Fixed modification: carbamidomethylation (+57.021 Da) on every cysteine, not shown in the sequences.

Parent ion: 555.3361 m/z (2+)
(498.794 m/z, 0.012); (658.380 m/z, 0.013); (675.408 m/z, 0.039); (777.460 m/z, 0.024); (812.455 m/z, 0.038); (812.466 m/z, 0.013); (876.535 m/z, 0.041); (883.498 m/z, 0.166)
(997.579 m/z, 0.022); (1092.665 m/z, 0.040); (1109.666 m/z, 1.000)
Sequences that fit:
1. LLAHQK(hib)VSK | fairly confident, 90%
Modifications: hydroxyisobutyrylation on K6 | Elemental formula: C50H88N14O14 | Calculated mass: 1108.6604 Da | Precursor mass error: -2.5 ppm | Bond coverage: 6 of 8 | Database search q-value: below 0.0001 | Protein match: ATP-dependent 6-phosphofructokinase, liver type (Pfkl, P12382) | Position in protein: 387-395 | Measured neutral mass: 1108.658 Da | Order not shown by the fragments: Q5-K6, S8-K9
Marked peaks:
y5: 675.41
y6 +H: 812.47
y7 +A: 883.50
y8^2+ +L: 498.79
b6: 777.46
b7 +V: 876.54
y5-NH3: 658.38
precursor: 1109.67

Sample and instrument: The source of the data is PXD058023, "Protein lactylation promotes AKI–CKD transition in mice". The origin of the sample is Mus musculus. Recorded for this sample: material: kidney. Protein digestion was performed with trypsin. MS/MS acquired on timsTOF Pro. The peak lists were processed by MaxQuant, which moves fragments of known charge to their 1+ m/z.